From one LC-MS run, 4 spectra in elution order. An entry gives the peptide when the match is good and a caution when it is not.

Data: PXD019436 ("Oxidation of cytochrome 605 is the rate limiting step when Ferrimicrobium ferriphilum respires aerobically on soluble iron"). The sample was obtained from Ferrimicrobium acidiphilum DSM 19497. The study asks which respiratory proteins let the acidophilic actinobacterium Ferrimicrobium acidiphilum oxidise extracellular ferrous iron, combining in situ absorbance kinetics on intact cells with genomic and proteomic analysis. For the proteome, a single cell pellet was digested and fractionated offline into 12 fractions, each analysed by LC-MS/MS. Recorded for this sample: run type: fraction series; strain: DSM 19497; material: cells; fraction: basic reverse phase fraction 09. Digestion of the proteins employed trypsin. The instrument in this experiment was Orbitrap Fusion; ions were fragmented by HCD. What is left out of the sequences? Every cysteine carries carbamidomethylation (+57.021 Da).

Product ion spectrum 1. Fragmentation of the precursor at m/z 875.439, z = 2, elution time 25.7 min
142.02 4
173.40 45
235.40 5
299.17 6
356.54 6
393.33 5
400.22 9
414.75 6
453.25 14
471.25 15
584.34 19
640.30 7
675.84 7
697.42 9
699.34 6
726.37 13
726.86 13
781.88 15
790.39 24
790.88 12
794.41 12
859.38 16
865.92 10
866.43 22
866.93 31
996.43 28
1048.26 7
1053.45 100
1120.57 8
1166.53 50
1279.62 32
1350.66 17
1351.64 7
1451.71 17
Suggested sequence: AVQTALIGHCELQGN[-17.0265]R (prob. 50%) / AVQTALIGHCELQ[-17.0265]GNR (prob. 20%)
Positional isomers that this scan does not fully resolve.
Ion assignments for the first candidate:
- 699.34: y6
- 859.38: y7 +C
- 996.43: y8 +H
- 1053.45: y9 +G
- 1166.53: y10 +I
- 1279.62: y11 +L
- 640.30: y11++
- 1350.66: y12 +A
- 675.84: y12++
- 1451.71: y13 +T
- 726.37: y13++
- 790.39: y14++ +Q
- 299.17: b3 +AVQ
- 400.22: b4 +T
- 471.25: b5 +A
- 584.34: b6 +L
- 697.42: b7 +I
- 781.88: y14-NH3++
- 453.25: b5-H2O
- 866.43: precursor-H2O++
- 866.93: precursor-NH3++

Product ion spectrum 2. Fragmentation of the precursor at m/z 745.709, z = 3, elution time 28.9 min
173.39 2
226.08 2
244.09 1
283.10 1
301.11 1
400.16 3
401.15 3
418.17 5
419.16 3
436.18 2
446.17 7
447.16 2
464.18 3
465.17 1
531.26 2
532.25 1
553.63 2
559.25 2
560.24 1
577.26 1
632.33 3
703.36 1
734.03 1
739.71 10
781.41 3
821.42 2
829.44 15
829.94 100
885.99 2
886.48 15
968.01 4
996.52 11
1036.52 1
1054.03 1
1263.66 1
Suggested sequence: QN[+0.9840]GYIPGVRPGQ[+0.9840]ATQQYLSR (prob. 30%) / QN[+0.9840]GYIPGVRPGQATQQ[+0.9840]YLSR (prob. 30%) / QN[+0.9840]GYIPGVRPGQATQ[+0.9840]QYLSR (prob. 30%)
Positional isomers that this scan does not fully resolve.
Ion assignments for the first candidate:
- 703.36: y12++
- 781.41: y14++ +GV
- 829.94: y15++ +P
- 886.48: y16++ +I
- 968.01: y17++ +Y
- 996.52: y18++ +G
- 1054.03: y19++ +N[+0.9840]
- 244.09: b2 +QN[+0.9840]
- 301.11: b3 +G
- 464.18: b4 +Y
- 577.26: b5 +I
- 821.42: y15-NH3++
- 226.08: b2-H2O
- 283.10: b3-H2O
- 446.17: b4-H2O
- 559.25: b5-H2O
- 560.24: b5-NH3
- 436.18: a4
- 739.71: precursor-H2O+++

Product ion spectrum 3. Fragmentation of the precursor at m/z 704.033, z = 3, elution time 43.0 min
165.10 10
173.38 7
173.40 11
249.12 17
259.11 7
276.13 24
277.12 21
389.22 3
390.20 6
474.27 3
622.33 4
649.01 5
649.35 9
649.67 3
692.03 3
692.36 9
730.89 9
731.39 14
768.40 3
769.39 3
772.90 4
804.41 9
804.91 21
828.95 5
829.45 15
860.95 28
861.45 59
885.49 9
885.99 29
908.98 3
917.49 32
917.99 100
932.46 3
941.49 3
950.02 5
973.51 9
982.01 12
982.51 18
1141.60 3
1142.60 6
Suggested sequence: FQ[+0.9840]ILM[+15.9949]YRPLYFFGVGNK (prob. 80%) / FQILM[+15.9949]YRPLYFFGVGN[+0.9840]K (prob. 5%)
Positional isomers that this scan does not fully resolve.
Ion assignments for the first candidate:
- 474.27: y5
- 768.40: y7 +FF
- 1141.60: y10 +PLY
- 730.89: y12++ +YR
- 804.41: y13++ +M[+15.9949]
- 860.95: y14++ +L
- 917.49: y15++ +I
- 982.01: y16++ +Q[+0.9840]
- 277.12: b2 +FQ[+0.9840]
- 390.20: b3 +I
- 828.95: y14-CH4SO++
- 885.49: y15-CH4SO++
- 908.98: y15-NH3++
- 950.02: y16-CH4SO++
- 973.51: y16-NH3++
- 259.11: b2-H2O
- 249.12: a2
- 731.39: y12++ isotope
- 982.51: y16++ isotope

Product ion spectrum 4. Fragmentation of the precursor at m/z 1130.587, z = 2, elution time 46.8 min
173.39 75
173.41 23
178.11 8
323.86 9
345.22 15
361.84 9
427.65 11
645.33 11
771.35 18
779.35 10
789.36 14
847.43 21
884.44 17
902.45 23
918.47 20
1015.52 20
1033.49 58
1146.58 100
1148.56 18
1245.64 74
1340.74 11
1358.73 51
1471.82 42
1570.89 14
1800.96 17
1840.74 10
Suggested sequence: SSGEVTEVLLVIDATTGQN[+0.9840]GLR (prob. 90%) / SSGEVTEVLLVIDATTGQ[+0.9840]NGLR (prob. 5%)
Positional isomers that this scan does not fully resolve.
Formula: C95H162N26O37; Intensity explained: 68%; Bonds covered: 10 of 21; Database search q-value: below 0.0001; Order taken from the database: S1-E7, G17-N19, G20-R22
Ion assignments for the first candidate:
- 345.22: y3 +GLR
- 645.33: y6 +GQN[+0.9840]
- 847.43: y8 +TT
- 918.47: y9 +A
- 1033.49: y10 +D
- 1146.58: y11 +I
- 1245.64: y12 +V
- 1358.73: y13 +L
- 1471.82: y14 +L
- 1570.89: y15 +V
- 789.36: b8
- 902.45: b9 +L
- 771.35: b8-H2O
- 884.44: b9-H2O